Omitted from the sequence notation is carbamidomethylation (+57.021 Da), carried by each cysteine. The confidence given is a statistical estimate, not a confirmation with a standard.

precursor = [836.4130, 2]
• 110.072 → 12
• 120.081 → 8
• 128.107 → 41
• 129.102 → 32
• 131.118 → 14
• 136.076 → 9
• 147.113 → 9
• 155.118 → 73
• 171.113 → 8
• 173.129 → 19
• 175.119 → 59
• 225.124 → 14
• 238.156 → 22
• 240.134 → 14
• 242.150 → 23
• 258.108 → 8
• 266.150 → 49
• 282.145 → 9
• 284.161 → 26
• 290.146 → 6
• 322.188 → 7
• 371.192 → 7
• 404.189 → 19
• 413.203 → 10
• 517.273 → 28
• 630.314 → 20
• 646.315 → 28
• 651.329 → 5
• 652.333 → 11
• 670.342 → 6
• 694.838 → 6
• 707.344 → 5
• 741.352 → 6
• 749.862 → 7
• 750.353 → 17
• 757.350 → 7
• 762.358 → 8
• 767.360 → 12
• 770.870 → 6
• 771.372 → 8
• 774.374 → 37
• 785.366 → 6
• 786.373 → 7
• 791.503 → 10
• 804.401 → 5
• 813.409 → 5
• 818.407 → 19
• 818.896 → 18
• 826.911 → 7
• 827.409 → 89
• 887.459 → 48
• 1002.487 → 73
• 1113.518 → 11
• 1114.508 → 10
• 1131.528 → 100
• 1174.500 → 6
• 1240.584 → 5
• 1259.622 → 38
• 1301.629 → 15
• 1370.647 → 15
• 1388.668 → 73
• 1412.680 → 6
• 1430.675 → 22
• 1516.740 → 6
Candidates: {"[Acetyl]-LQEKEDLQELNDR": "high, 90%"}
Modified residues: acetylation on the N-terminus | Calculated mass: 1670.8111 Da | Precursor mass error: +0.2 ppm | Matched intensity: 68% | Backbone bonds with an ion: 11 of 12 | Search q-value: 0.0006 | Protein match: Prelamin-A/C (LMNA, P02545) | Protein positions: 29-41 | Taxon: Homo sapiens | Order not fixed by the main ion series: L1-Q2
Fragment assignments:
* 128.107 = a1
* 175.119 = y1
* 242.150 = int. LQ
* 258.108 = int. QE
* 266.150 = b2-H2O
* 284.161 = b2
* 290.146 = y2
* 371.192 = int. LQE
* 404.189 = y3
* 413.203 = b3
* 517.273 = y4
* 630.314 = y10 2+
* 646.315 = y5
* 652.333 = b5-H2O
* 670.342 = b5
* 694.838 = y11 2+
* 749.862 = y12-H2O 2+
* 750.353 = y12-NH3 2+
* 757.350 = y6-NH3
* 767.360 = b6-H2O
* 774.374 = y6
* 785.366 = b6
* 827.409 = prec-H2O 2+
* 887.459 = y7
* 1002.487 = y8
* 1113.518 = y9-H2O
* 1114.508 = y9-NH3
* 1131.528 = y9
* 1259.622 = y10
* 1370.647 = y11-H2O
* 1388.668 = y11

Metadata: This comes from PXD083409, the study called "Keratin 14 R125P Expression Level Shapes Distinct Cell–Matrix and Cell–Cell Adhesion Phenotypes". Sample source (organism): Homo sapiens. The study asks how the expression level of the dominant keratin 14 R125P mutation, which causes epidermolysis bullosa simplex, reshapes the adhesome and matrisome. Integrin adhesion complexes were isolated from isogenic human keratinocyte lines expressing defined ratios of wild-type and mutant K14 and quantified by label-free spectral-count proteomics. The sample: material: integrin adhesion complexes from keratinocytes; time: 72 h culture; extract: DTBP-crosslinked integrin adhesion complex isolation, in-gel trypsin digestion. The digestion used trypsin. Source instrument: Q Exactive HF.